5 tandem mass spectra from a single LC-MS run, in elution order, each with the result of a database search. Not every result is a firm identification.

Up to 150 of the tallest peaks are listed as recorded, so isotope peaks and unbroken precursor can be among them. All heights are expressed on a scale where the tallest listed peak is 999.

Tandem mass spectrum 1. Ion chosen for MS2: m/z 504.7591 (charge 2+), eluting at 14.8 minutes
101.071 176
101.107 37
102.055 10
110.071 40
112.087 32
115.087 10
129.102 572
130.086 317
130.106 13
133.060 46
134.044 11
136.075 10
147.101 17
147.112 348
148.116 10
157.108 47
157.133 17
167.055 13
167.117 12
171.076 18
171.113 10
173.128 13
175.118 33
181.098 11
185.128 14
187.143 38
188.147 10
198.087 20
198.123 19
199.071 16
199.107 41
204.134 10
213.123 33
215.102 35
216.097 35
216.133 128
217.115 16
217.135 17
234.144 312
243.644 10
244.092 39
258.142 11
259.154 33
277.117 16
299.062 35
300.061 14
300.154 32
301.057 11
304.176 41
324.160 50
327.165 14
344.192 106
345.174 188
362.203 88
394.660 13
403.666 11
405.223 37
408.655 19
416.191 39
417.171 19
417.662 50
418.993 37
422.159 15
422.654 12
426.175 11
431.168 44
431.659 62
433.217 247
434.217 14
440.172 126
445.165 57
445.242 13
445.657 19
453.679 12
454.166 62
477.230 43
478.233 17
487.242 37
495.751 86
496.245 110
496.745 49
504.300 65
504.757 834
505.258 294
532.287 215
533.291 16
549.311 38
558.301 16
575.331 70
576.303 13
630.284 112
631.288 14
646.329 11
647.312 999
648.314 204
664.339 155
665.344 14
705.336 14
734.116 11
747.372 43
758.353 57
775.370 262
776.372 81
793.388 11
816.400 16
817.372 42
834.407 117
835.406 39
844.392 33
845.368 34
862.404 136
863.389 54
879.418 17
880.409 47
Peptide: RFEVDQSK
Certainty: almost certain
Alternatives: none
Formula: C43H69N13O15; Mass error: +0.0 ppm; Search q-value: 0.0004; Precursor neutral mass: 1007.504 Da; Cleavage: one end was not made by the enzyme
Annotation: [(101.071, "imm(Q)"), (101.107, "imm(K)"), (102.055, "imm(E)"), (112.087, "imm(R-NH3)"), (129.102, "y1-H2O"), (130.086, "y1-NH3"), (130.106, "y1-H2O+i"), (147.112, "y1"), (148.116, "y1+i"), (198.087, "int(QS-H2O)"), (215.102, "int(VD)"), (216.097, "int(QS)"), (216.133, "y2-H2O"), (217.115, "y2-NH3"), (217.135, "y2-H2O+i"), (234.144, "y2"), (244.092, "int(DQ)"), (277.117, "int(FE)"), (304.176, "b2"), (324.160, "b5²⁺"), (344.192, "y3-H2O"), (345.174, "y3-NH3"), (362.203, "y3"), (405.223, "a3"), (416.191, "b3-NH3"), (433.217, "b3"), (434.217, "b3+i"), (477.230, "y4"), (478.233, "y4+i"), (495.751, "parent-H2O²⁺"), (496.245, "parent-NH3²⁺"), (496.745, "parent-NH3²⁺+i"), (504.757, "parent²⁺"), (505.258, "parent²⁺+i"), (532.287, "b4"), (533.291, "b4+i"), (576.303, "y5"), (630.284, "b5-NH3"), (631.288, "b5-NH3+i"), (647.312, "b5"), (648.314, "b5+i"), (705.336, "y6"), (747.372, "a6"), (758.353, "b6-NH3"), (775.370, "b6"), (776.372, "b6+i"), (834.407, "a7"), (835.406, "a7+i"), (844.392, "b7-H2O"), (845.368, "b7-NH3"), (862.404, "b7")]

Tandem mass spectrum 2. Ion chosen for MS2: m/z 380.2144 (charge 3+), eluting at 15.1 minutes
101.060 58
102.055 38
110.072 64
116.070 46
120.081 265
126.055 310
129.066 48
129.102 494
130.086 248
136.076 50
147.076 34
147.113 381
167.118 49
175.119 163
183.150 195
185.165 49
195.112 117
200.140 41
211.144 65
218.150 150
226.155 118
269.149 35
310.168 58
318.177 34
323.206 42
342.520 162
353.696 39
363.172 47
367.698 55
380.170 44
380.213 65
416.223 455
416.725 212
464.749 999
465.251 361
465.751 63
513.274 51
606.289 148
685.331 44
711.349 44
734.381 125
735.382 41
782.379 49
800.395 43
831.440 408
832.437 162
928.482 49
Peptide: IPPPKEQMAK
Certainty: almost certain
Alternatives: none
Formula: C51H87N13O14S; Mass error: -0.2 ppm; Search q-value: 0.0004; Precursor neutral mass: 1137.621 Da; Cleavage: one end was not made by the enzyme
Annotation: [(102.055, "imm(E)"), (129.102, "y1-H2O"), (130.086, "y1-NH3"), (147.113, "y1"), (167.118, "int(PP-CO)"), (183.150, "a2"), (195.112, "int(PP)"), (200.140, "y2-H2O"), (211.144, "b2"), (218.150, "y2"), (226.155, "int(PK)"), (310.168, "y8³⁺"), (323.206, "int(PPK)"), (342.520, "y9³⁺"), (367.698, "y6²⁺"), (380.213, "parent³⁺"), (416.223, "y7²⁺"), (416.725, "y7²⁺+i"), (464.749, "y8²⁺"), (465.251, "y8²⁺+i"), (465.751, "y8²⁺+2i"), (513.274, "y9²⁺"), (606.289, "y5"), (685.331, "int(PKEQMA)"), (711.349, "int(PPKEQM)"), (734.381, "y6"), (735.382, "y6+i"), (831.440, "y7"), (832.437, "y7+i"), (928.482, "y8")]

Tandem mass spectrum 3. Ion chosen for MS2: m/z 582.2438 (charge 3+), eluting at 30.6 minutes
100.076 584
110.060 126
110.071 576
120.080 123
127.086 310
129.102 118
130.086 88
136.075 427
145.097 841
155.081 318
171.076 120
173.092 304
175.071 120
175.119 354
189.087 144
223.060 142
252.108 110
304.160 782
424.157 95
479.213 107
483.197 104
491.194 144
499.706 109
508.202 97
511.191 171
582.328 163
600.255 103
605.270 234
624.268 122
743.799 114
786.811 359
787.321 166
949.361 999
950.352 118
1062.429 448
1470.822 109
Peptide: ATSGDNHLGGDDWDQ[+0.9840]R
Certainty: highly likely
Alternatives: none
Formula: C70H101N23O30; Mass error: +0.6 ppm; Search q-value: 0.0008; Precursor neutral mass: 1743.710 Da
Annotation: [(110.071, "imm(H)"), (145.097, "a2"), (155.081, "b2-H2O"), (171.076, "int(TS-H2O)"), (173.092, "b2"), (175.119, "y1"), (189.087, "int(TS)"), (252.108, "int(NH)"), (304.160, "y2"), (424.157, "int(GDNH)"), (600.255, "y10²⁺"), (605.270, "y4"), (786.811, "y14²⁺"), (949.361, "y8"), (1062.429, "y9")]

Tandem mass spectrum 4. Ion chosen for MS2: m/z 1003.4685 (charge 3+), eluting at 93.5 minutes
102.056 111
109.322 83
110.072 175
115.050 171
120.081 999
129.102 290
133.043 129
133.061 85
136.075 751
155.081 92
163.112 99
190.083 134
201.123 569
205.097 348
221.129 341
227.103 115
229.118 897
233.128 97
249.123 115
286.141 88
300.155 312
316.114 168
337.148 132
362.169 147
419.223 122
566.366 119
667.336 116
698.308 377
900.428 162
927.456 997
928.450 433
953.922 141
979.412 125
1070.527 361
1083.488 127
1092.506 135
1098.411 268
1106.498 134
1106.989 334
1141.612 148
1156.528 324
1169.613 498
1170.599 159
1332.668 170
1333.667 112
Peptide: ISRVEAEDLGVYYC[+57.0215]FQGSHVPYTFGGG
Certainty: highly likely
Alternatives: none
Formula: C136H194N34O42S; Mass error: +0.9 ppm; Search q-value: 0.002; Precursor neutral mass: 3007.384 Da; Cleavage: one end was not made by the enzyme
Annotation: [(102.056, "imm(E)"), (110.072, "imm(H)"), (115.050, "y2-H2O"), (120.081, "imm(F)"), (133.043, "imm(C(cam))"), (133.061, "y2"), (136.075, "imm(Y)"), (190.083, "y3"), (201.123, "b2"), (205.097, "int(FG)"), (221.129, "int(TF-CO)"), (229.118, "int(VE)"), (249.123, "int(TF)"), (300.155, "int(VEA)"), (316.114, "int(AED)"), (337.148, "y4"), (362.169, "int(PYT)"), (698.308, "y7"), (900.428, "b8"), (1070.527, "b10"), (1106.498, "b19²⁺"), (1141.612, "a11"), (1169.613, "b11"), (1332.668, "b12"), (1333.667, "b12+i")]

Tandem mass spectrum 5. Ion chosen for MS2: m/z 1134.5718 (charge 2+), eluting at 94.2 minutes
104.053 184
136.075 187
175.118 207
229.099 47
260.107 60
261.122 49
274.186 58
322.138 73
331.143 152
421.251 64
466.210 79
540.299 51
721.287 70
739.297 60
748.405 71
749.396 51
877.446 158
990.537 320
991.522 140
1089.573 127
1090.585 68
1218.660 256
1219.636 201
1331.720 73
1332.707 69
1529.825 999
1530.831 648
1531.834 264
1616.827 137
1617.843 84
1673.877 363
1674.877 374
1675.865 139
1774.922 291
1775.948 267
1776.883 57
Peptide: AAMGYTGSPTIEVLQ[+0.9840]QAQFVR
Certainty: about even
Alternatives: AAMGYTGSPTIEVLQQAQ[+0.9840]FVR (less likely); AAMGYTGSPTIEVLQQ[+0.9840]AQFVR (less likely)
Precursor neutral mass: 2267.129 Da
Annotation (first sequence): [(104.053, "imm(M)"), (136.075, "imm(Y)"), (175.118, "y1"), (260.107, "int(AMG)"), (274.186, "y2"), (322.138, "int(GYT)"), (331.143, "b4"), (421.251, "y3"), (540.299, "int(PTIEV)"), (721.287, "b8-H2O"), (739.297, "b8"), (748.405, "y6"), (877.446, "y7"), (990.537, "y8"), (1331.720, "y11"), (1529.825, "y13"), (1530.831, "y13+i"), (1531.834, "y13+2i"), (1673.877, "y15"), (1674.877, "y15+i"), (1774.922, "y16")]

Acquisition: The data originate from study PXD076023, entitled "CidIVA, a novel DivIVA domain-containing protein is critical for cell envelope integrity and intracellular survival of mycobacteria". Sample conditions: organism: Mycobacterium smegmatis; material: cell lysate immunoprecipitate; treatment: anti-FLAG pull-down; time: 12 h growth. Digestion protease: trypsin. Mass spectrometer orbitrap, fragmentation HCD.